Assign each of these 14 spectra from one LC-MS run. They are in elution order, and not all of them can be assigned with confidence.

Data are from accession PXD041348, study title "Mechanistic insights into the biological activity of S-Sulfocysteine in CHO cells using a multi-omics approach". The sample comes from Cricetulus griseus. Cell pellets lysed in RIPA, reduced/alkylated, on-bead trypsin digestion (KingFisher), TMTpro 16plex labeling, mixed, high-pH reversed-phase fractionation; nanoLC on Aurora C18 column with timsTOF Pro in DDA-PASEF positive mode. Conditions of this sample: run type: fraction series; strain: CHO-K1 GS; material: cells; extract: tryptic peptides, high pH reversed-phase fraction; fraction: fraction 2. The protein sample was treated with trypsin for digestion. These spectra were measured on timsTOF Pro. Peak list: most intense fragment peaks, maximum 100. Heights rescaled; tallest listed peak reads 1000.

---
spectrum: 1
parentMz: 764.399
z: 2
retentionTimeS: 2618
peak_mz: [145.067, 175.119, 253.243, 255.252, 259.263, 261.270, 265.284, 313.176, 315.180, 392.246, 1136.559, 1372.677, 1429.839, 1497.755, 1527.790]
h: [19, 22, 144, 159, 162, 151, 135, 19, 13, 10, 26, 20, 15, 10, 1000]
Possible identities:
#1 (tmtpro)-SPSSSTGSIASSR (prob. 0.60)
#2 other (prob. 0.40)
Peak annotations:
y1	175.119
b1	392.246
y12	1136.559
p	1527.790

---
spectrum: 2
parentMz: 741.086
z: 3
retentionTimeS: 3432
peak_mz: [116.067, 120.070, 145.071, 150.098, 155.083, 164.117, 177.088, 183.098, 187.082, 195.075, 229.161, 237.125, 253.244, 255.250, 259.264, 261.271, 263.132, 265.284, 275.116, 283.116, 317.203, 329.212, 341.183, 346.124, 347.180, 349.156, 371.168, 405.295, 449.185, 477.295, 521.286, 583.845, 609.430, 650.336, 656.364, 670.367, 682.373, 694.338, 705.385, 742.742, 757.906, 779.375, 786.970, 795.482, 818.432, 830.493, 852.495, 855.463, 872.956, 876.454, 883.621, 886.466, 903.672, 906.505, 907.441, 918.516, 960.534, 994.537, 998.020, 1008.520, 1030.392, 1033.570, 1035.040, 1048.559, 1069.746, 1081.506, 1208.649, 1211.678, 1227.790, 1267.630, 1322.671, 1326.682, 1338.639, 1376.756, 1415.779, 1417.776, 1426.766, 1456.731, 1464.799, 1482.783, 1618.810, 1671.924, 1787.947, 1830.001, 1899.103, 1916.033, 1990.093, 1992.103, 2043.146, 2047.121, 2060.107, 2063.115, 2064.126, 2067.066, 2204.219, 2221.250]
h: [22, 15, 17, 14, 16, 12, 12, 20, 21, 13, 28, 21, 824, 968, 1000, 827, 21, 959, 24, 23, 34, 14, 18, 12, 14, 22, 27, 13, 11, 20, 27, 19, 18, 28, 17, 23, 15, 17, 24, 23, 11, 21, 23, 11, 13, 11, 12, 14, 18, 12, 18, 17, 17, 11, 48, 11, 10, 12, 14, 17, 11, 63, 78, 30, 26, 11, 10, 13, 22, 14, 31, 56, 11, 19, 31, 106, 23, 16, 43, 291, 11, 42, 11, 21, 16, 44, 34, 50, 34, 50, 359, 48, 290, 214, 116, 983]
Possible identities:
#1 (tmtpro)-SEEEQSSASVK(tmtpro)K(tmtpro) (prob. 0.90)
Modified residues: a TMTpro tag on the N-terminus, a TMTpro tag on K11 and a TMTpro tag on K12; Intensity explained: 14%; Bond coverage: 8 of 11
Peak annotations:
b2	521.286
b3	650.336
b4	779.375
y2	883.621
y11-H2O++	906.505
b5	907.441
b7	1081.506
y6	1227.790
b10	1338.639
y11	1830.001
p	2221.250

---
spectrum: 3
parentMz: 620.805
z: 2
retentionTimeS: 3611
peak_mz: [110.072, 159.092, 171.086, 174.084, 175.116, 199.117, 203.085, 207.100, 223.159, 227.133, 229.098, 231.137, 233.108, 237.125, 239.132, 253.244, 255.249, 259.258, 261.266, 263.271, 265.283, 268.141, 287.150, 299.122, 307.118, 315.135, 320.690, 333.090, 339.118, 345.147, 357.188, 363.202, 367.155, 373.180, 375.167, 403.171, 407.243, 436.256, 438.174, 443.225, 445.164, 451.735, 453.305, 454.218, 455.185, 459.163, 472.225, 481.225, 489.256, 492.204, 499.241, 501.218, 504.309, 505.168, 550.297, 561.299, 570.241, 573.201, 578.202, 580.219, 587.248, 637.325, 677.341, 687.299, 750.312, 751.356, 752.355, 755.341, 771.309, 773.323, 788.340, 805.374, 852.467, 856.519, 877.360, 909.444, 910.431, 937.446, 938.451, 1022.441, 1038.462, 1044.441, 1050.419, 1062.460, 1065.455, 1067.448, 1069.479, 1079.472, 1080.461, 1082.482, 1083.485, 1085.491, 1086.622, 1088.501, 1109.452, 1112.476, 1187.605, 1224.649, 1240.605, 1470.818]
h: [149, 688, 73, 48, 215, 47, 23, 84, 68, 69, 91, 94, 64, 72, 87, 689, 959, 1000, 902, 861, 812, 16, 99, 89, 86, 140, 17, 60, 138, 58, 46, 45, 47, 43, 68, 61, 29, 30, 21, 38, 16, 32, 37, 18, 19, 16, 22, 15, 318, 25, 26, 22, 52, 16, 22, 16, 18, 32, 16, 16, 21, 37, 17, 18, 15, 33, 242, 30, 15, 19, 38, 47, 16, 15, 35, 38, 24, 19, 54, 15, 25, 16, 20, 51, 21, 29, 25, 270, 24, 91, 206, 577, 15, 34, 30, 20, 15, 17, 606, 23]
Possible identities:
#1 (tmtpro)-MNSDWQR (prob. 0.90)
Modified residues: a TMTpro tag on the N-terminus; Intensity explained: 20%; Bond coverage: 6 of 6; Protein match: Leucine-rich PPR motif-containing protein, mitochondrial (Lrpprc, G3GV47)
Peak annotations:
imm W	159.092
y1	175.116
b1	436.256
y3-NH3	472.225
y3	489.256
b2	550.297
y4-NH3	587.248
b3	637.325
b4	752.355
y6-NH3	788.340
y6	805.374
b5	938.451
p	1240.605

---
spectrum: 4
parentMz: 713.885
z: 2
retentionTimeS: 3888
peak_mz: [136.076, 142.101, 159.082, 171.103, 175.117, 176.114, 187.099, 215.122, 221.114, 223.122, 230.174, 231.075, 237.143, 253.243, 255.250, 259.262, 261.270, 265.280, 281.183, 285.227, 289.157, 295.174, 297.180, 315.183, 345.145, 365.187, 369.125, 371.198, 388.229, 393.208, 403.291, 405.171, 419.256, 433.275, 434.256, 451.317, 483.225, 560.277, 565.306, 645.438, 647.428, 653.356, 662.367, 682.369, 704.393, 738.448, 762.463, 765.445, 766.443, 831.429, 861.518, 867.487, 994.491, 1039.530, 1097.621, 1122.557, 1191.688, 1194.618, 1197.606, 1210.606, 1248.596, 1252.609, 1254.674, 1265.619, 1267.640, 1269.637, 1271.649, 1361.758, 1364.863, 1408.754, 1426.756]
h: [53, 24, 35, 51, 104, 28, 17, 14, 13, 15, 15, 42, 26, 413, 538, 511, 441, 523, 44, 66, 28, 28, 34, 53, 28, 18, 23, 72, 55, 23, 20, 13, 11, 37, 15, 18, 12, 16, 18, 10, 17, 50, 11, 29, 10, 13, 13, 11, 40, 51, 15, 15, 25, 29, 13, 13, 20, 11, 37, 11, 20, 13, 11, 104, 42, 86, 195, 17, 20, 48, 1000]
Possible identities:
#1 (tmtpro)-QYGITGDNVR (prob. 0.90)
Modified residues: a TMTpro tag on the N-terminus; Intensity explained: 27%; Bond coverage: 7 of 9
Peak annotations:
imm Y	136.076
y1	175.117
y3	388.229
b1	433.275
y5	560.277
b3	653.356
a4	738.448
b4	766.443
y8	831.429
b5	867.487
y9	994.491
b7	1039.530
p	1426.756

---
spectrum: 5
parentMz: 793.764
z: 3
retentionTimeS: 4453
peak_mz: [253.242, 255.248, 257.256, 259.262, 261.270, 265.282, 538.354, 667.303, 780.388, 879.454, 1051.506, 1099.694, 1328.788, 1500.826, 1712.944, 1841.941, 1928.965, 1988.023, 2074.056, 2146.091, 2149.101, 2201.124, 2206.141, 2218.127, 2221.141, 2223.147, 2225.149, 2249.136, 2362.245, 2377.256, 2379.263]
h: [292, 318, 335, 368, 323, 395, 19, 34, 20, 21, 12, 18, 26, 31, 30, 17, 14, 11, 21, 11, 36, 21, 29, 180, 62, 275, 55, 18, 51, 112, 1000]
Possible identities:
#1 (tmtpro)-SC(cam)DLVGDNDK(tmtpro)ESK(tmtpro) (prob. 0.90)
Modified residues: a TMTpro tag on the N-terminus, carbamidomethylation on C2, a TMTpro tag on K10 and a TMTpro tag on K13; Intensity explained: 30%; Bond coverage: 8 of 12; Protein match: Cation-dependent mannose-6-phosphate receptor (M6pr, A0A8C2MCD2)
Peak annotations:
y2	538.354
b3	667.303
b4	780.388
b5	879.454
b7	1051.506
y4	1099.694
y6	1328.788
y8	1500.826
y10	1712.944
b11	1841.941
b12	1928.965
y12	1988.023
p	2379.263

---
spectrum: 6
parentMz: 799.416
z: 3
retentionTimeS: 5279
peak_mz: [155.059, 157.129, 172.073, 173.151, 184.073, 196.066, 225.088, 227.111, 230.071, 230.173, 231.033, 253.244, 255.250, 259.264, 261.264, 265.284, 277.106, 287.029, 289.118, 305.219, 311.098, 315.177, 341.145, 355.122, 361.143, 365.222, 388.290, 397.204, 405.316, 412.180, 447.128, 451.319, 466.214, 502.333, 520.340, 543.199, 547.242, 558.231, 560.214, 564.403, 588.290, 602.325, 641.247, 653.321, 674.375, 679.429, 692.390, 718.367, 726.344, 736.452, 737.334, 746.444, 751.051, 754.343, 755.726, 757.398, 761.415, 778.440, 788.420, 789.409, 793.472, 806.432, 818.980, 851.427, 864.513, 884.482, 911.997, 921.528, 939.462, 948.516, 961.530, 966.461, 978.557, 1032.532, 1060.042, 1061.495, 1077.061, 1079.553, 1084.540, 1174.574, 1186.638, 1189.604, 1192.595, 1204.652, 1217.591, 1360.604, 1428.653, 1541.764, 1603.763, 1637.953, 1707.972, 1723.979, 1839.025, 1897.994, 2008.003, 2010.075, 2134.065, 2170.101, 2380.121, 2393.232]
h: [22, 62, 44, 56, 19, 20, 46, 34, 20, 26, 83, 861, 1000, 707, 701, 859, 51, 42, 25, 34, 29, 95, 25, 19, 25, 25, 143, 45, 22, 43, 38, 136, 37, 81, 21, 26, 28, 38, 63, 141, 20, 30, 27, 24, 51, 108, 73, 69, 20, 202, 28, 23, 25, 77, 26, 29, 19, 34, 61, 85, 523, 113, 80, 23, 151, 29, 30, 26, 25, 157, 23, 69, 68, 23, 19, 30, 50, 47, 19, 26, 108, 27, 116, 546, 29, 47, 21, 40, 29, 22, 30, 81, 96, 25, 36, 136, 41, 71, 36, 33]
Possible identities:
#1 (ac)-ALC(cam)NGDSK(tmtpro)PENAGGDLK(tmtpro) (prob. 0.99)
Modified residues: acetylation on the N-terminus, carbamidomethylation on C3, a TMTpro tag on K8 and a TMTpro tag on K17; Intensity explained: 31%; Bond coverage: 14 of 16
Peak annotations:
PEN internal	341.145
PENA internal	412.180
C(cam)NGD internal	447.128
y1	451.319
b5	558.231
y2	564.403
b8-NH3++	588.290
y3	679.429
GDSK(tmtpro) internal	692.390
y4	736.452
y5	793.472
y10++	818.980
y6	864.513
y13++	948.516
y7-NH3	961.530
y7	978.557
b8-H2O	1174.574
y9-H2O	1186.638
b8	1192.595
y9	1204.652
b12	1603.763
y11	1723.979
y12	1839.025
y14	2010.075
y15	2170.101

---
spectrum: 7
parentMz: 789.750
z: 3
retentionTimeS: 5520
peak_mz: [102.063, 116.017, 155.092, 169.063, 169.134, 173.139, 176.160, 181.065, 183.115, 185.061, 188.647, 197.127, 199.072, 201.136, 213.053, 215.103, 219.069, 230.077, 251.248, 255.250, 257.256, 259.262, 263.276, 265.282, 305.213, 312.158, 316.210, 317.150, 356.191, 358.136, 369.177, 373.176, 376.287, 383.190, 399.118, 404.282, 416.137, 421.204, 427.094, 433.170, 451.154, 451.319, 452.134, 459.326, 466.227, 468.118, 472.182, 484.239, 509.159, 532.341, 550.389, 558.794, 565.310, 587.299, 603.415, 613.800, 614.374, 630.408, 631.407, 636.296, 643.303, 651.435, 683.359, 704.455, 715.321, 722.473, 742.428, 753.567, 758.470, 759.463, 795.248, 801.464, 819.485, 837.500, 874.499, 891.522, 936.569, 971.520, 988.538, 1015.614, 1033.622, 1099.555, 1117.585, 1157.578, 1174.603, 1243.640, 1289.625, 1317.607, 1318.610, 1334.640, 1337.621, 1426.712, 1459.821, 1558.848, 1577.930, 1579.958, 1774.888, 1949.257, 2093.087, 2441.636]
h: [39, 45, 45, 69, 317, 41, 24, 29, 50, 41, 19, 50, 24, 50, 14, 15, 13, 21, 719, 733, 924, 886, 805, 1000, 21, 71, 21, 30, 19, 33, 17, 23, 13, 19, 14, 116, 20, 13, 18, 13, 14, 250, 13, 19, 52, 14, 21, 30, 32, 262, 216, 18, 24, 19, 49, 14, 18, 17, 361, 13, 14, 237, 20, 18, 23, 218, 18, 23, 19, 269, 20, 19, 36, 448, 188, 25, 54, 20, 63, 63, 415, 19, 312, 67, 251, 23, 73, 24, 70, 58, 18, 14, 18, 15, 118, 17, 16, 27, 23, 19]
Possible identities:
#1 (tmtpro)-VQVQDNEGC(cam)PVDATVK(tmtpro) (prob. 0.99)
Modified residues: a TMTpro tag on the N-terminus, carbamidomethylation on C9 and a TMTpro tag on K16; Intensity explained: 37%; Bond coverage: 15 of 15
Peak annotations:
intact tag	305.213
PVD internal	312.158
QVQ internal	356.191
QDN internal	358.136
a1	376.287
PVDA internal	383.190
b1	404.282
y1	451.319
PVDAT internal	484.239
b2	532.341
y2	550.389
a3	603.415
b3	631.407
y3	651.435
y4	722.473
b4	759.463
y5-H2O	819.485
y5	837.500
b5	874.499
y6	936.569
b6-NH3	971.520
b6	988.538
y7-H2O	1015.614
y7	1033.622
b7	1117.585
b8-NH3	1157.578
b8	1174.603
b9-NH3	1317.607
b9	1334.640

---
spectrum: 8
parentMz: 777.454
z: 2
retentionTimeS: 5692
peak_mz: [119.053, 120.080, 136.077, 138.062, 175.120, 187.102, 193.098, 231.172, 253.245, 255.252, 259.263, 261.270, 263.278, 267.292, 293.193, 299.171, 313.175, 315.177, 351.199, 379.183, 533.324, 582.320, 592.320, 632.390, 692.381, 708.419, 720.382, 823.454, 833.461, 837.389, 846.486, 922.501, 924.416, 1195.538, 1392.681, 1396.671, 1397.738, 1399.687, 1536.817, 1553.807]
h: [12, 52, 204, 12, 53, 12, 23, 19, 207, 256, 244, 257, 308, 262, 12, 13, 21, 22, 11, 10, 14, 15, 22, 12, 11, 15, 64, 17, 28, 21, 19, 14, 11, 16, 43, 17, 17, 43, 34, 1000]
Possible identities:
#1 (tmtpro)-LDVVDQEK(tmtpro) (prob. 0.90)
Modified residues: a TMTpro tag on the N-terminus and a TMTpro tag on K8; Intensity explained: 2%; Bond coverage: 4 of 7
Peak annotations:
b2	533.324
b3	632.390
y3	708.419
y4	823.454
b5	846.486

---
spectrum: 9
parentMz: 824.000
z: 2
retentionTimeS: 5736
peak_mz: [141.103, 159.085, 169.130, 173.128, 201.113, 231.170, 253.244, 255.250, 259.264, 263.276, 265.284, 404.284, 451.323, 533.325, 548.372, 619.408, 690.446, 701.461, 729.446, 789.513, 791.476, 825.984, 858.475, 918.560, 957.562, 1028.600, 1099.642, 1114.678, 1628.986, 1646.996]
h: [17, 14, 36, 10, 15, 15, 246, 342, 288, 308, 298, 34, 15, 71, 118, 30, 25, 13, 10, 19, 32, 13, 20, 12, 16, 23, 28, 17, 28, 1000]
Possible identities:
#1 (tmtpro)-VEPVEVAAPK(tmtpro) (prob. 0.90)
Modified residues: a TMTpro tag on the N-terminus and a TMTpro tag on K10; Intensity explained: 46%; Bond coverage: 8 of 9
Peak annotations:
b1	404.284
y1	451.323
b2	533.325
y2	548.372
y3	619.408
y4	690.446
b4	729.446
y5	789.513
b5	858.475
y6	918.560
b6	957.562
b7	1028.600
b8	1099.642
y8	1114.678
p	1646.996

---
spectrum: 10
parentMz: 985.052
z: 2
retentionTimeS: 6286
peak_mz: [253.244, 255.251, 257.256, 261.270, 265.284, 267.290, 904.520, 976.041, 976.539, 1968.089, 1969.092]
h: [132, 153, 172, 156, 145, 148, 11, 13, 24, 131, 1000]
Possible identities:
#1 (tmtpro)-NQMLIEEEVQK(tmtpro) (prob. 0.60)
#2 other (prob. 0.40)
Peak annotations:
b5	904.520
p-H2O++	976.041
p-NH3++	976.539
p	1969.092

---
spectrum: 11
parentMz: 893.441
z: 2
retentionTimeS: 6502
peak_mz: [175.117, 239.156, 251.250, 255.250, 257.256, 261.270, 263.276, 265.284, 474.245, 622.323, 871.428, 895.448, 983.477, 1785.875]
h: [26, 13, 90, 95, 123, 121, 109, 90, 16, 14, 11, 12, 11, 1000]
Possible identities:
#1 (tmtpro)-AMDFVDVTENNAR (prob. 0.90)
Modified residues: a TMTpro tag on the N-terminus; Intensity explained: 62%; Bond coverage: 4 of 12
Peak annotations:
y1	175.117
y4	474.245
b3	622.323
b6	983.477
p	1785.875

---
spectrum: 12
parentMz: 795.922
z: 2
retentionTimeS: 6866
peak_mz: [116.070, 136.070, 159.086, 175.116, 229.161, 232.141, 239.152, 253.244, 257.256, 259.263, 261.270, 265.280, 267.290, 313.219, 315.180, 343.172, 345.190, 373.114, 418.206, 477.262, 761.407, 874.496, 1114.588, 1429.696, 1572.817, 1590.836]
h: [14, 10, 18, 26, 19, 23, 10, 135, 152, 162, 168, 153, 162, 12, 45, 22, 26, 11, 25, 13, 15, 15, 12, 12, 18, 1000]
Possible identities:
#1 (tmtpro)-GDLGNILADADGR (prob. 0.90)
Modified residues: a TMTpro tag on the N-terminus; Intensity explained: 50%; Bond coverage: 6 of 12
Peak annotations:
y1	175.116
y2	232.141
y4	418.206
b2	477.262
b5	761.407
b6	874.496
y11	1114.588
p	1590.836

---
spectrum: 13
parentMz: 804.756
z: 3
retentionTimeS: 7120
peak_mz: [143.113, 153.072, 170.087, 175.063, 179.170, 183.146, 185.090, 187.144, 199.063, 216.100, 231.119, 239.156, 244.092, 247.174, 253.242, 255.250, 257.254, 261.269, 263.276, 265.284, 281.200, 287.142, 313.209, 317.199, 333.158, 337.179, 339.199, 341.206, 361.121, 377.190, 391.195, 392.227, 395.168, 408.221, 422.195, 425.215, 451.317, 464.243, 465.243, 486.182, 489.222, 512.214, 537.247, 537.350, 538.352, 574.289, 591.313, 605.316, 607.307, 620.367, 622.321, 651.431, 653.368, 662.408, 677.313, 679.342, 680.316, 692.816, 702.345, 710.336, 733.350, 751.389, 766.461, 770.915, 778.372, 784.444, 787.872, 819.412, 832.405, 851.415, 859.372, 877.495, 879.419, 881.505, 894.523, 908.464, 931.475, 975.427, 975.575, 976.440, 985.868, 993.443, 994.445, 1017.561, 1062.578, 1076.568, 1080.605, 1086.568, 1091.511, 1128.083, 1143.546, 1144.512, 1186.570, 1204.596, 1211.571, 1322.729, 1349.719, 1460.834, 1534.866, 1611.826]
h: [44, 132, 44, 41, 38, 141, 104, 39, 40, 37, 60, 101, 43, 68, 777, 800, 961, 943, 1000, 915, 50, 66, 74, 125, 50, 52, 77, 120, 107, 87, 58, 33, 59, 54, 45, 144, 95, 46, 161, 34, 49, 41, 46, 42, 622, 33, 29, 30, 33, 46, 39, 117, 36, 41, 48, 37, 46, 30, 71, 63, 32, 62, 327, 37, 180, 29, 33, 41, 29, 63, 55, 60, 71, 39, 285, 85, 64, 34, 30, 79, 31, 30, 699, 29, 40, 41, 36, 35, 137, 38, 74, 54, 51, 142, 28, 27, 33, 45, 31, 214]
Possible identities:
#1 (tmtpro)-C(cam)PDTTDPLQSVQDISK(tmtpro) (prob. 0.99)
Modified residues: a TMTpro tag on the N-terminus, carbamidomethylation on C1 and a TMTpro tag on K16; Intensity explained: 25%; Bond coverage: 13 of 15
Peak annotations:
PLQ internal	339.199
y1	451.317
b1	465.243
y2	538.352
y3	651.431
b3	677.313
y4	766.461
b4	778.372
y5-NH3	877.495
b5	879.419
y5	894.523
y6-H2O	975.575
b6-H2O	976.440
b6	994.445
y7	1080.605
b7	1091.511
b8-H2O	1186.570
b8	1204.596

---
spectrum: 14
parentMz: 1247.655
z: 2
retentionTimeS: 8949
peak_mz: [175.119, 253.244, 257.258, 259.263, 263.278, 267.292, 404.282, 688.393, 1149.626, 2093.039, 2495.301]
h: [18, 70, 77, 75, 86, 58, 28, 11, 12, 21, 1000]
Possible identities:
#1 (tmtpro)-VPADTEVVC(cam)APPAAYIDFVR (prob. 0.60)
#2 other (prob. 0.40)
Peak annotations:
y1	175.119
b1	404.282